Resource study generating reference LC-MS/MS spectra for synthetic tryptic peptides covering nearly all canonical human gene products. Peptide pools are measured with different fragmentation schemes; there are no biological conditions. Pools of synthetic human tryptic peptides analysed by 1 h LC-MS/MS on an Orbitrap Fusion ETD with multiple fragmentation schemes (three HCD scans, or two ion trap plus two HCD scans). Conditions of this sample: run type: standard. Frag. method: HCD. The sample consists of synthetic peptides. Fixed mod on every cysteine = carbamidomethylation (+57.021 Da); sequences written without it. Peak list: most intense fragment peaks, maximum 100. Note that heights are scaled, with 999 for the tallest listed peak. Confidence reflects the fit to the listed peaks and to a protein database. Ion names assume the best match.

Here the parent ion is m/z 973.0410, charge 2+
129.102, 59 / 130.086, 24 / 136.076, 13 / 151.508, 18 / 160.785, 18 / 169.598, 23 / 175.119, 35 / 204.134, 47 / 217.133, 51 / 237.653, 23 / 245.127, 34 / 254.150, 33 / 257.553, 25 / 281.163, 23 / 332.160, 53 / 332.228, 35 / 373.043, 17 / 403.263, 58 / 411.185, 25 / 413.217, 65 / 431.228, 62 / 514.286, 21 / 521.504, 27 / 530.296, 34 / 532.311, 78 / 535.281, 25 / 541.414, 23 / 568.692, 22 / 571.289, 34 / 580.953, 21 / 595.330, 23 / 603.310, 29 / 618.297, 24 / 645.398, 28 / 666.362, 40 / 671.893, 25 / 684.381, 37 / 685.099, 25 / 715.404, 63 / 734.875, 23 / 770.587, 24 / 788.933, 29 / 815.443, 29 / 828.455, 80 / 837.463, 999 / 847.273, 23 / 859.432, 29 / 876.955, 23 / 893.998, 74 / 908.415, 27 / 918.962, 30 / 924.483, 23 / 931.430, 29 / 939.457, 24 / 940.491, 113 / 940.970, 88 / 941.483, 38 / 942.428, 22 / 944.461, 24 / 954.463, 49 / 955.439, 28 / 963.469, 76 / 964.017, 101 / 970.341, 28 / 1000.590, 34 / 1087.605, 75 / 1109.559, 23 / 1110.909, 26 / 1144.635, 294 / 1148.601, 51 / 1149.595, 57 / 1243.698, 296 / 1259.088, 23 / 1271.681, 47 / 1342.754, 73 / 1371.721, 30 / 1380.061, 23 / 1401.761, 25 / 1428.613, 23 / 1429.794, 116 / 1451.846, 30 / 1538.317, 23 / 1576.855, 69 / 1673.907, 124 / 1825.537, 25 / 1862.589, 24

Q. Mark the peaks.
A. y2 (204.13), y3 (332.23), y4 (403.26), y5 (532.31), y6 (645.40), y9 (1000.59), y10 (1087.61), y11 (1144.64), y12 (1243.70), y13 (1342.75), y13^2+ (671.89), y14 (1429.79), y14^2+ (715.40), y15 (1576.86), y15^2+ (788.93), y16 (1673.91), y16^2+ (837.46), y17^2+ (894.00), b6 (603.31), y1-18 (129.10), y1-17 (130.09), y16-18^2+ (828.46), b3-18 (254.15), b7-18 (684.38), precursor-18^2+ (964.02), PF-28 internal (217.13), PF internal (245.13), PFS internal (332.16), PFSV internal (431.23), PFSVV internal (530.30)

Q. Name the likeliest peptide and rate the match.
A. ASIPFSVVGSNQLIEAKGK
Reliability: 0.99
Next best: nothing close

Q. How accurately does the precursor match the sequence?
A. The theoretical value, m/z 973.0413, yields a relative error of -0.3 ppm.

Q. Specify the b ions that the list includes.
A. b6.